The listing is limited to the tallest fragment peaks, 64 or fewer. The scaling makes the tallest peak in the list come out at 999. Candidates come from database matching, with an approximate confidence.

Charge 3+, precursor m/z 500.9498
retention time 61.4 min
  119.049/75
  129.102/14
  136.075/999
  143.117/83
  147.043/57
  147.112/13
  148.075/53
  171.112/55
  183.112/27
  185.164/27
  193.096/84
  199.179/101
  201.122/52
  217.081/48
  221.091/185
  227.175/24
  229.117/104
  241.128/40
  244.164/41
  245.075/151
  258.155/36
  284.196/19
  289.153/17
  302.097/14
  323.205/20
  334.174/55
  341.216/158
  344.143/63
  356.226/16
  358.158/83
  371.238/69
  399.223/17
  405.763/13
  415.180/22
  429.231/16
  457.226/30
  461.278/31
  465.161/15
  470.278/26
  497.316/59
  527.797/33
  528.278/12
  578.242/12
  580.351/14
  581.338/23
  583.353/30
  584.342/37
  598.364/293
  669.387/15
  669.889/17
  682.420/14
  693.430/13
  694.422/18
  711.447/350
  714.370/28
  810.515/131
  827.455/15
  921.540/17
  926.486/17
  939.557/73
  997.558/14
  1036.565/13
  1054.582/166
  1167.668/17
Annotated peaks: 147.112 = y1 +K; 244.164 = y2 +P; 341.216 = y3 +P; 171.112 = y3 2+; 497.316 = y4 +R; 598.364 = y5 +T; 711.447 = y6 +I; 356.226 = y6 2+; 810.515 = y7 +V; 405.763 = y7 2+; 939.557 = y8 +E; 470.278 = y8 2+; 1054.582 = y9 +D; 527.797 = y9 2+; 1167.668 = y10 +I; 584.342 = y10 2+; 669.387 = y12 2+ +GL; 221.091 = b2 +YG; 334.174 = b3 +L; 129.102 = y1-H2O; 323.205 = y3-H2O; 580.351 = y5-H2O; 581.338 = y5-NH3; 693.430 = y6-H2O; 694.422 = y6-NH3; 921.540 = y8-H2O; 461.278 = y8-H2O 2+; 1036.565 = y9-H2O; 193.096 = a2; 199.179 = LI-CO internal; 201.122 = ID-CO internal; 217.081 = DE-CO internal; 227.175 = LI internal; 229.117 = ID internal; 245.075 = DE internal; 258.155 = TR internal; 284.196 = GLI internal; 344.143 = DEV internal; 358.158 = IDE internal; 371.238 = ITR internal; 399.223 = GLID internal; 457.226 = IDEV internal; 136.075 = Y immonium; 669.889 = y12 2+ isotope
Possible identities:
#1 YGLIDEVITRPPK, probability 99%
Modifications: none
Calculated mass: 1499.8348 Da
Explained intensity: 87%
Bonds covered: 12 of 12
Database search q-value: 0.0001
From protein: ATP-dependent Clp protease proteolytic subunit (clpP, A0A0K2G6Z7)
Taxon: Nitrospira moscoviensis
Neutral mass: 1499.828 Da
Residues the ladder does not order: none

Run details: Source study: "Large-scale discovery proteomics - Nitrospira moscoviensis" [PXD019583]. Organism of origin: Nitrospira moscoviensis. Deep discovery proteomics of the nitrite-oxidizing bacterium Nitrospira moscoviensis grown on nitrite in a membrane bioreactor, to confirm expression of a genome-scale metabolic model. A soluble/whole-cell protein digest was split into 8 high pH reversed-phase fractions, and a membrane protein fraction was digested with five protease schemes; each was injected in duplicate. The sample: run type: fraction series; strain: M-1; genome: NZ_CP011801.1; material: cells; medium: NOB mineral salts medium with nitrite; setting: membrane bioreactor, steady state; extract: soluble protein fraction, high pH reversed-phase fractionated; fraction: high pH fraction 4. The protease here was trypsin. Mass spectrometer: Q Exactive.